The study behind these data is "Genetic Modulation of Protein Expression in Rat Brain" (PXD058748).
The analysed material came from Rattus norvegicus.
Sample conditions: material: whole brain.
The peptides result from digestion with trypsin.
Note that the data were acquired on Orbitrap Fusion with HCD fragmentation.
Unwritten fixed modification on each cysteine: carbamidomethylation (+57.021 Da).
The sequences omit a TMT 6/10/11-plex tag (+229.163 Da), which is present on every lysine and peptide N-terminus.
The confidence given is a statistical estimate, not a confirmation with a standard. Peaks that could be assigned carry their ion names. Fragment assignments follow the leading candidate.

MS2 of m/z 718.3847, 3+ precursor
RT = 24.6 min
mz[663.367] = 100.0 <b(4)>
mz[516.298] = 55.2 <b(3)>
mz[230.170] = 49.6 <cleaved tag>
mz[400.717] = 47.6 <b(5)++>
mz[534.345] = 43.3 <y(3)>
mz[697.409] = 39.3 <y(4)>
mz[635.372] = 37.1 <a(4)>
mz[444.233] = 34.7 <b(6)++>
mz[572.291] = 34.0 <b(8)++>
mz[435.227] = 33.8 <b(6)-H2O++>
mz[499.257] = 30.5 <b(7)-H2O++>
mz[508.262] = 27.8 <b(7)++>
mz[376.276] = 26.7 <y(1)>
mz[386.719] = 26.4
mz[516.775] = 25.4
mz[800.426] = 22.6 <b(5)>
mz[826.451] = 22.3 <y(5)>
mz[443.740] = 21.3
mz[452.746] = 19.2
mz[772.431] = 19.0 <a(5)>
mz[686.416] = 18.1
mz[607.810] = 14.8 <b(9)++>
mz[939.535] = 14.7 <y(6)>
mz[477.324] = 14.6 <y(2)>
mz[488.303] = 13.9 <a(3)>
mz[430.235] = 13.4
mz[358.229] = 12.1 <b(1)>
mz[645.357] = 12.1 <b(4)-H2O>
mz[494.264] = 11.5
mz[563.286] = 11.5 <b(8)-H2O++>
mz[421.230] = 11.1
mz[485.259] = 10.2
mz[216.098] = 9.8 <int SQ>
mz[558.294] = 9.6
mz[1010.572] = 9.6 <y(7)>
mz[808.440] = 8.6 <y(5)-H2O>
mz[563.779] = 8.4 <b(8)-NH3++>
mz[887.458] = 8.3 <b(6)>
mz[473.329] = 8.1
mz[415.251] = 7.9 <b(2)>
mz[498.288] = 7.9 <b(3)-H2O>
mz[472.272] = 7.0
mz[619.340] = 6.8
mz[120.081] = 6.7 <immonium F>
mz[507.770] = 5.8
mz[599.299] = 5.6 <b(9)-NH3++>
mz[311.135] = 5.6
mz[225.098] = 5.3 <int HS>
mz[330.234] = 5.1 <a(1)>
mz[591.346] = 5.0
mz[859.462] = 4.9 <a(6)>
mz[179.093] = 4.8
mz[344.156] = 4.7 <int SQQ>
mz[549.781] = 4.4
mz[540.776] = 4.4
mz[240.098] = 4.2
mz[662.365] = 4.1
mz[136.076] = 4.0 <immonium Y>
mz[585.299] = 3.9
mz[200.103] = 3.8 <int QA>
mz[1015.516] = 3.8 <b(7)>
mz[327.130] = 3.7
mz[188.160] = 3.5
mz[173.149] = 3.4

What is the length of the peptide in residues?
Peptide length = 15 residues.

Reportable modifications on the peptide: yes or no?
Nope.

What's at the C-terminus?
The residue is lysine (K).

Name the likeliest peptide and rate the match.
* QGTFHSQQALEYGTK 99%

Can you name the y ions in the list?
y1, y2, y3, y4, y5, y6 and y7.

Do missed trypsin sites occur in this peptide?
Missed cleavages: none.